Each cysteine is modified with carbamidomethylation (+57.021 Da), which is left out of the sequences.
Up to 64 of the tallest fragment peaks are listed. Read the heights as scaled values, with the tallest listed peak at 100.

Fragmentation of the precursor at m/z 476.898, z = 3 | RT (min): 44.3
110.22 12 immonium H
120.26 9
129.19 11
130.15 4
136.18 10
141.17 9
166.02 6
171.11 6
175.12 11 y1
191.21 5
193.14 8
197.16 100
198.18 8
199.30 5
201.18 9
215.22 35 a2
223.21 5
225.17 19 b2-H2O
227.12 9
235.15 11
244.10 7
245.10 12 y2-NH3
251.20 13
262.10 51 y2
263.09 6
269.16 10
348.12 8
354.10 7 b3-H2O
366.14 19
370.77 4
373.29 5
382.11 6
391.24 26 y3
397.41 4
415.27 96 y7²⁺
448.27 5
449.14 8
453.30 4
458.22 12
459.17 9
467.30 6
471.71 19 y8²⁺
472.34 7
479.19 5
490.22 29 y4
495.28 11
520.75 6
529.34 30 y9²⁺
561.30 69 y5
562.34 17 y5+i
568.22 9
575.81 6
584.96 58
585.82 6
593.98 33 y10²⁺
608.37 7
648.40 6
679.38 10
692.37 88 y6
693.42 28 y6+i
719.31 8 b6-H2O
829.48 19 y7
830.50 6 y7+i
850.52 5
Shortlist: {"ELEDIHMAVESR": "99%"}
Modifications: none | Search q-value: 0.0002 | From protein: Argininosuccinate lyase (argH, A9W714) | Taxon: Methylorubrum extorquens | Residues the ladder does not order: E1-L2

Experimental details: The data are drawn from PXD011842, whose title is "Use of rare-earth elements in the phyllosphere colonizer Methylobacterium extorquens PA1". organism=Methylorubrum extorquens PA1. Sample details: strain: PA1; material: bacterial cells. Digestion was done with trypsin. Instrument: Orbitrap Fusion, HCD. Fragments were measured at unit resolution, so match them within 0.5 m/z.